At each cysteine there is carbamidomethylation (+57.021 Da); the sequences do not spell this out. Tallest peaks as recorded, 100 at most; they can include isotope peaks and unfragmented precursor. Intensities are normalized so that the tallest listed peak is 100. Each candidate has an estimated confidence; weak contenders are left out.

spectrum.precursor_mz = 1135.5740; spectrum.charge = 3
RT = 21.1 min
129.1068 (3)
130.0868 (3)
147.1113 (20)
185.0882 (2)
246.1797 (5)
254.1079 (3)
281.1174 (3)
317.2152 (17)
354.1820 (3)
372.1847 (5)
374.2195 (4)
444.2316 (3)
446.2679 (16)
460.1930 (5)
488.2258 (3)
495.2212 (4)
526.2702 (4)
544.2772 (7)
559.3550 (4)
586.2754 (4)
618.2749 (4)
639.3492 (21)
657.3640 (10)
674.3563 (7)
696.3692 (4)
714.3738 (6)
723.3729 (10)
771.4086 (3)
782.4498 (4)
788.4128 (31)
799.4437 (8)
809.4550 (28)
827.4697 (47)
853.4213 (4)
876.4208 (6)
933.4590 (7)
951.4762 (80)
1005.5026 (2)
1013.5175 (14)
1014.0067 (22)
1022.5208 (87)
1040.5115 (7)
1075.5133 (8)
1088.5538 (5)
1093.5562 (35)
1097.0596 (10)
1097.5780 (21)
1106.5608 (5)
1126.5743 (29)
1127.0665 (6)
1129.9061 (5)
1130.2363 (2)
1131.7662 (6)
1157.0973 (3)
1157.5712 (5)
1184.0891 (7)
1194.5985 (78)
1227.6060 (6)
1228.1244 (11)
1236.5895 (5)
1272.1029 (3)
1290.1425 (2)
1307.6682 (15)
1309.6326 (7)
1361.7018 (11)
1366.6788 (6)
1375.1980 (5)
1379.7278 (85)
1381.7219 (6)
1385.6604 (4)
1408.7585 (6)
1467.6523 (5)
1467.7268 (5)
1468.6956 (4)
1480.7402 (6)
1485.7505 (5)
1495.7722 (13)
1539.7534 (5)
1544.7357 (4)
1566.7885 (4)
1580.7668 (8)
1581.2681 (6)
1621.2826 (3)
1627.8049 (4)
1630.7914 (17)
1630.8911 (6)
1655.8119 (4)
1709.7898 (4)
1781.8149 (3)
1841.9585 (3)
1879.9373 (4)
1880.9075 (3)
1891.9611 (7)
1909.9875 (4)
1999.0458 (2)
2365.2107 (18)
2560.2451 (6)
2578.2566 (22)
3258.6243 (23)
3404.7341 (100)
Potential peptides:
1) AGSGVATLGLPDSPGVPSSSTASTLTAAYNDLEAVK (prob. 0.99)
Mods: none
Chemical formula: C146H238N38O55
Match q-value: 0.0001
Neutral mass: 3403.700 Da
Residues the ladder does not order: A1-V5, A6-T7, P11-S13, P14-V16, P17-T21, N30-D31
Assignments:
ion	m/z
y1-NH3+	130.0868
y1+	147.1113
y2+	246.1797
y3+	317.2152
b5-H2O+	354.1820
b5+	372.1847
y4+	446.2679
b7-H2O+	526.2702
b7+	544.2772
y5+	559.3550
b8-H2O+	639.3492
b8+	657.3640
b9-H2O+	696.3692
b9+	714.3738
y7+	788.4128
b10-H2O+	809.4550
b10+	827.4697
y8-H2O+	933.4590
y8+	951.4762
y9-NH3+	1005.5026
y20++	1013.5175
y9+	1022.5208
y10+	1093.5562
b13+	1126.5743
prec-NH3+++	1129.9061
prec-NH3+++ M+1	1130.2363
y11+	1194.5985
y12+	1307.6682
b16-H2O+	1361.7018
b16+	1379.7278
y13+	1408.7585
y14+	1495.7722
y15+	1566.7885
b22-H2O+	1891.9611
b22+	1909.9875
b27-H2O+	2365.2107
y26-H2O+	2560.2451
y26+	2578.2566
b35+	3258.6243
prec+	3404.7341

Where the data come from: Recorded for this sample: organism: Physcomitrella patens. enzyme=trypsin. Tandem mass spectra were obtained on TripleTOF 5600.